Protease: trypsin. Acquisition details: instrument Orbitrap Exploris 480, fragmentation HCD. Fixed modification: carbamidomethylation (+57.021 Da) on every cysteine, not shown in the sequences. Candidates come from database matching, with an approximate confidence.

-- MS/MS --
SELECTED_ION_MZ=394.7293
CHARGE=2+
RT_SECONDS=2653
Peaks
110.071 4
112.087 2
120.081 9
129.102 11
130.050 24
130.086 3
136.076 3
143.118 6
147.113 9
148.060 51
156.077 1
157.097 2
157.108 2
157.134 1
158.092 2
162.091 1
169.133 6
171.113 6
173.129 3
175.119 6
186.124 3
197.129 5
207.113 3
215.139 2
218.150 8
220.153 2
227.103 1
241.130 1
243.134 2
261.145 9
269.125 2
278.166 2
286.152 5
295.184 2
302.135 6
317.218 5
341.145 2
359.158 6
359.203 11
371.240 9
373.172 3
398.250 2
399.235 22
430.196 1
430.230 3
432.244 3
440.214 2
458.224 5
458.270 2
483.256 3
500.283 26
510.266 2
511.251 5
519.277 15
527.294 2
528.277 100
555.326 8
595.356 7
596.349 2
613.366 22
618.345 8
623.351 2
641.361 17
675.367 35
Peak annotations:
- 147.113: y1
- 218.150: y2
- 317.218: y3
- 432.244: y4
- 519.277: y5
- 618.345: y6
- 675.367: y7
- 171.113: b2
- 129.102: y1-H2O
- 130.086: y1-NH3
- 143.118: a2
Match: LGVSDVAK (confidence 99%)
Chemical formula: C34H61N9O12; Calculated monoisotopic mass: 787.4440 Da; Precursor mass error: +0.1 ppm; Matched intensity: 21%; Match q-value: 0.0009; Stretches of unproven order: none